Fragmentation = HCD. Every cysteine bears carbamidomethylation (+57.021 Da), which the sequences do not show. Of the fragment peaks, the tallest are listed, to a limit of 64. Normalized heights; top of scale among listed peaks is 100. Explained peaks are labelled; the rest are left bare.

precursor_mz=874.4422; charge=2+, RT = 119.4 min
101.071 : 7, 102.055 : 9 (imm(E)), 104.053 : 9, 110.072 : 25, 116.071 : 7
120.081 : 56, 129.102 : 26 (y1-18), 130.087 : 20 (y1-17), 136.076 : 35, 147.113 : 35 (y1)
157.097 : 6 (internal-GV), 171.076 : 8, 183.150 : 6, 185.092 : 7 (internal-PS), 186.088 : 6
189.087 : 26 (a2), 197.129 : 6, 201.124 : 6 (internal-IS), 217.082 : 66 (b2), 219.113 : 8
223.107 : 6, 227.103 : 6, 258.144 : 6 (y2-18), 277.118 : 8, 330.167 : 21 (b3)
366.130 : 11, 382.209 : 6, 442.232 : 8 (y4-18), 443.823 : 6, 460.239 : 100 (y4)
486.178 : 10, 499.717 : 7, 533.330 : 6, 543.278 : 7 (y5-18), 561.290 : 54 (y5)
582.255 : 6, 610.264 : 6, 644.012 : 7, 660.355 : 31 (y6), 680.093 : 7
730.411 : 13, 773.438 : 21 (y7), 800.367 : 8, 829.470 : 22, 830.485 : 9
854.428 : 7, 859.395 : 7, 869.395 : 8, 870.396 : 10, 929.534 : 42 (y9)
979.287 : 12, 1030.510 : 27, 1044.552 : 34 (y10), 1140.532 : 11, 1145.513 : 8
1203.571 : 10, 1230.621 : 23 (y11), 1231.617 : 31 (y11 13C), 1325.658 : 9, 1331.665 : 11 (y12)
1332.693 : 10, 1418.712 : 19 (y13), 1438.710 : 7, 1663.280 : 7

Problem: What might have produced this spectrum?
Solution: SEISTWDGVIVTPSEK
Probability correct: 0.99
Other candidates: none found

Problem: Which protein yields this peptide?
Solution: Interleukin enhancer-binding factor 2 (ILF2, Q12905), residues 341 to 356.

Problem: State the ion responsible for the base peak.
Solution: Ion y4 is the peak at m/z 460.239: the last 4 residues (PSEK), charge 1+.

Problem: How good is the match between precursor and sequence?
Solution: Since the calculated m/z is 874.4411, the error works out to +1.3 ppm.